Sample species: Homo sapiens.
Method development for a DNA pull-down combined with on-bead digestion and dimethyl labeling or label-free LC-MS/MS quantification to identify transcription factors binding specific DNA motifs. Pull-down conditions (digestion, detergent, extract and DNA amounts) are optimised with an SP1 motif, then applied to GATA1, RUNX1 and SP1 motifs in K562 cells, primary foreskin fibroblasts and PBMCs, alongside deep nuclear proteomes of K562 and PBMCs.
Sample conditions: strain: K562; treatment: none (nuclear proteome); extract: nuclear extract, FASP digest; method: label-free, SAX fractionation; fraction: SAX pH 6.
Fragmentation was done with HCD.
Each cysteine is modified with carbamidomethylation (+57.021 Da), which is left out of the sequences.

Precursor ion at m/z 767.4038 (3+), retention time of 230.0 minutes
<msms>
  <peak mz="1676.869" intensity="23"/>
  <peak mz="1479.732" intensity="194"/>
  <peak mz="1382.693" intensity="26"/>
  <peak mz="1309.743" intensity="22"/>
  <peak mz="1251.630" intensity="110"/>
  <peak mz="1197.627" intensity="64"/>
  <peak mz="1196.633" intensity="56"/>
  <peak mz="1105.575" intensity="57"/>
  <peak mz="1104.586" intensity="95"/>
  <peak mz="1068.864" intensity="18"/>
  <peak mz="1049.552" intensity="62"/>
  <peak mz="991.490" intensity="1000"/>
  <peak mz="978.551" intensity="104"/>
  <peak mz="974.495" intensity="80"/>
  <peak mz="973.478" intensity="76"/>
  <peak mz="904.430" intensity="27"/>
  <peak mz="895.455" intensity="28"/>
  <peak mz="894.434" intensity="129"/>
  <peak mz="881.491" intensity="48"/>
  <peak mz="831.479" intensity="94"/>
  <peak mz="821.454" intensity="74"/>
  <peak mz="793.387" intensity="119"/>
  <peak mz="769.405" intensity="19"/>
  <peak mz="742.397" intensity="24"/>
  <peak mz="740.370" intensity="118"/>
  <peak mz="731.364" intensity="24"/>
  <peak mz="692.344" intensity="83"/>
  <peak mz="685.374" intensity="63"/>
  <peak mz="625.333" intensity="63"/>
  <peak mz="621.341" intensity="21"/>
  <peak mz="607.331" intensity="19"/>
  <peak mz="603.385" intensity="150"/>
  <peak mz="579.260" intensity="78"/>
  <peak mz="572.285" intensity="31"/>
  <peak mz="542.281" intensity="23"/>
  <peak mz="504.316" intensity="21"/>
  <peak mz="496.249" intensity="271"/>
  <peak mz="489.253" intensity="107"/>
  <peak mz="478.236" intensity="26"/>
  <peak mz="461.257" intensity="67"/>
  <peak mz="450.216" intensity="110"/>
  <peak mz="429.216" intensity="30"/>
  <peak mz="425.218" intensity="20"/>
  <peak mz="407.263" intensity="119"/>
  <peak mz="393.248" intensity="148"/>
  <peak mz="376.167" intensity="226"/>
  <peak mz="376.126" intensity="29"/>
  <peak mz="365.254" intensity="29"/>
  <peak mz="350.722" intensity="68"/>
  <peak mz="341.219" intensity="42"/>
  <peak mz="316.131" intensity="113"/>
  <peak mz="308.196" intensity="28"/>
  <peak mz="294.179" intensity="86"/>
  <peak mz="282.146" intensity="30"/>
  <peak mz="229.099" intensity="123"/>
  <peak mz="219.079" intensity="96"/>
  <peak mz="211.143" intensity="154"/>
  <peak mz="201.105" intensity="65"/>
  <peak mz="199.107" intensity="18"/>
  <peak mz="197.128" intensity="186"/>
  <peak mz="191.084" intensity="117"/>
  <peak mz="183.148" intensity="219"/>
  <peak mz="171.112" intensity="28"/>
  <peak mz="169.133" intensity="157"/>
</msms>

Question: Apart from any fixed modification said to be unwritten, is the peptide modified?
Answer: No.

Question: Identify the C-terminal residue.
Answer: The residue is lysine (K).

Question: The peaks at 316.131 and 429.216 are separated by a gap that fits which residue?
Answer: Taking the difference yields 113.085, in agreement with leucine or isoleucine (L/I), residue mass 113.084.

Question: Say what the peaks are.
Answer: y4+ = 450.216 | y5+ = 579.260 | y6+ = 692.344 | y7+ = 793.387 | y8+ = 894.434 | y9+ = 991.490 | y9++ = 496.249 | y10+ = 1104.586 | y11+ = 1251.630 | y12+ = 1382.693 | y13+ = 1479.732 | y13++ = 740.370 | b2+ = 219.079 | b3+ = 316.131 | b4+ = 429.216 | b6+ = 625.333 | b8+ = 821.454 | b10+ = 1049.552 | b11+ = 1196.633 | y9-H2O+ = 973.478 | y13-H2O++ = 731.364 | b6-H2O+ = 607.331 | a2+ = 191.084 | internal PV-CO = 169.133 | internal PT-CO = 171.112 | internal PI-CO = 183.148 | internal PV = 197.128 | internal PT = 199.107 | internal MP-CO = 201.105 | internal PI = 211.143 | internal MP = 229.099 | internal PVP = 294.179 | internal PIP = 308.196 | internal PMF = 376.167 | internal PVPV = 393.248 | internal PIPV = 407.263 | internal PVPM = 425.218 | internal PMFL = 489.253 | internal PIPVP = 504.316 | internal PTTLE = 542.281 | internal PVPMF = 572.285 | internal PIPVPV = 603.385 | internal PVPVPM = 621.341 | internal PVPMFL = 685.374 | b11+ isotope = 1197.627

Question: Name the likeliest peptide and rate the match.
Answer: SMPIPVPVPMFLPTTLESTDK
Conf.: 99%
Alternatives: none close

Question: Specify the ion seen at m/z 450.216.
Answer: The annotation at m/z 450.216 is y4+, which stands for the last 4 residues (STDK), charge 1+.

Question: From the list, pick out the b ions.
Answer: b2, b3, b4, b6, b8, b10 and b11.

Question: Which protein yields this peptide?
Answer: Zinc finger MYM-type protein 3 (ZMYM3, Q14202), residues 891 to 911.

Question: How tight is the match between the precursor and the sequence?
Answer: With a calculated m/z of 767.4021, the error comes to +2.3 ppm.